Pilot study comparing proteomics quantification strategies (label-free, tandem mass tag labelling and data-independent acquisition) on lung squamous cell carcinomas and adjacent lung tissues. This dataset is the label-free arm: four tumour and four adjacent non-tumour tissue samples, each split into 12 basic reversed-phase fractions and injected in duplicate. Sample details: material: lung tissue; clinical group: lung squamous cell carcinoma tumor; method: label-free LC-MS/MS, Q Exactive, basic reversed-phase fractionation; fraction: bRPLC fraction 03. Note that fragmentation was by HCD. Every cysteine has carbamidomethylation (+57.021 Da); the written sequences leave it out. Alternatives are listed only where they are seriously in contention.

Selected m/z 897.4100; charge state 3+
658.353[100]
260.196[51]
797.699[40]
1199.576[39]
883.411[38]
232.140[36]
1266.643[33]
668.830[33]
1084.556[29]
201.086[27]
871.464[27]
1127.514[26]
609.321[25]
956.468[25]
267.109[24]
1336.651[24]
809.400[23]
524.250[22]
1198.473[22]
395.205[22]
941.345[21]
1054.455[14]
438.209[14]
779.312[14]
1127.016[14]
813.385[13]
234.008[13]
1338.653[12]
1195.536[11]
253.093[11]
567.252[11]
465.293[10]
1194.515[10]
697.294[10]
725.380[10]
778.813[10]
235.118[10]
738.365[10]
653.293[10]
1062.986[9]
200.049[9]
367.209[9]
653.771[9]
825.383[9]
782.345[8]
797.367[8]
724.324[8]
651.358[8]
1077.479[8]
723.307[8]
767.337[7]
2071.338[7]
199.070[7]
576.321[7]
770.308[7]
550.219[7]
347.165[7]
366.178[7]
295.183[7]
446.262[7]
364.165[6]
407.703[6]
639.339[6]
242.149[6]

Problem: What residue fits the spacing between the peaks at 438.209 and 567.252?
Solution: That is a gap of 129.043, so it matches glutamate (E) (residue mass 129.043).

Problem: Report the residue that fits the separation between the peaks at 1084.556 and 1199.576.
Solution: Subtraction gives 115.020, which matches the residue mass of aspartate (D) (115.027).

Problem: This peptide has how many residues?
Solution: Residues: 23.

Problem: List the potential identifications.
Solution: (+43.01)-TGVHEEATEEDIHDKFAEYGEIK - 0.99

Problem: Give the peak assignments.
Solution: 260.196 = y2+, 366.178 = int VHE, 438.209 = b4+, 446.262 = y4+, 567.252 = b5+, 609.321 = y5+, 668.830 = y11++, 725.380 = y12++, 738.365 = y6+, 767.337 = b7+, 797.367 = y20+++, 809.400 = y7+, 956.468 = y8+, 1084.556 = y9+, 1127.016 = y19++, 1127.514 = y19++ isotope, 1195.536 = y20++, 1199.576 = y10+, 1336.651 = y11+